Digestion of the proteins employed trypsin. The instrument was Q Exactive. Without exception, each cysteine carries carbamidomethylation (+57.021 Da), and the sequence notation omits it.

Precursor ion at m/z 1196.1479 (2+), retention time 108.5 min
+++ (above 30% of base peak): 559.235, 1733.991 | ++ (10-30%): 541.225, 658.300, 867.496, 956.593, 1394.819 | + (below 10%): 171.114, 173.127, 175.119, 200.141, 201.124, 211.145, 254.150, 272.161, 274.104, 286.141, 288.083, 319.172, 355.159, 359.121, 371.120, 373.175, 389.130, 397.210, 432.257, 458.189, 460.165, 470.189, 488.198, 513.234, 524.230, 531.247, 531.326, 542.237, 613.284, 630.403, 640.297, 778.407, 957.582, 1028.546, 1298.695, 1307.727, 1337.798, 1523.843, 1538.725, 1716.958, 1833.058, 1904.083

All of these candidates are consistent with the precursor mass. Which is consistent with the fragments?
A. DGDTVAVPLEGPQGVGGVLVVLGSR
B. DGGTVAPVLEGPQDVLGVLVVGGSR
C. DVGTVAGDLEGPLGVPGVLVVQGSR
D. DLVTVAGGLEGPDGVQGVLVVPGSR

Choice A, DGDTVAVPLEGPQGVGGVLVVLGSR.

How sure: near certain
Peak annotations: internal VA 171.114, internal TV-28 173.127, y1 175.119, internal TV 201.124, internal PL 211.145, internal TVA-18 254.150, internal TVA 272.161, internal GDT 274.104, b3 288.083, y3 319.172, b4-18 371.120, internal GDTV 373.175, b4 389.130, internal PLEG 397.210, y4 432.257, b5-18 470.189, b5 488.198, y5 531.326, b6-18 541.225, b6 559.235, b7-18 640.297, b7 658.300, y18^2 867.496, y10 956.593, y14 1337.798, y15 1394.819, y16 1523.843, y18-17 1716.958, y18 1733.991, y19 1833.058, y20 1904.083